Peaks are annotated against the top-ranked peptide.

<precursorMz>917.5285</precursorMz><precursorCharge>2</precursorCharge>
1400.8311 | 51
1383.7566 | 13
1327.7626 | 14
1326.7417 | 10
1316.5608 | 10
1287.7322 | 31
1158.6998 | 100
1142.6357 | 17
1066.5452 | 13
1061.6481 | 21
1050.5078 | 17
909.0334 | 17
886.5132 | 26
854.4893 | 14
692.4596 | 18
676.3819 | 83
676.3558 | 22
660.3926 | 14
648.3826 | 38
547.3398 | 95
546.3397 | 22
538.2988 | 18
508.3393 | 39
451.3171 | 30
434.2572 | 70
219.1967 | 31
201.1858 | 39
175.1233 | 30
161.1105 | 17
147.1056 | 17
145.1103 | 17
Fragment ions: 434.2572 = b1, 451.3171 = y1, 508.3393 = y2, 538.2988 = internal PLQQA, 547.3398 = b2, 648.3826 = a3, 676.3819 = b3, 692.4596 = y4, 886.5132 = b5, 909.0334 = precursor-17^2, 1061.6481 = y7, 1142.6357 = b7, 1158.6998 = y8, 1287.7322 = y9, 1326.7417 = b9, 1383.7566 = b10, 1400.8311 = y10
ID: (itraq8)-EIEPLQQALGK(itraq8)
Posterior probability: 99%
Other candidates: none
Formula: C68[13C]14H140N20[15N]2O24
Calculated mass: 1833.0821 Da
Explained intensity: 71%
Backbone bonds with an ion: 8 of 10
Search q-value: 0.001
Neutral mass: 1833.042 Da

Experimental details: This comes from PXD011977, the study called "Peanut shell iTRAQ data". Biological source: Arachis hypogaea. Sample conditions: run type: fraction series; material: shell; extract: high-pH reversed-phase peptide fraction; itraq channels: mixed treatment conditions. Digestion enzyme: trypsin. Run on TripleTOF 5600.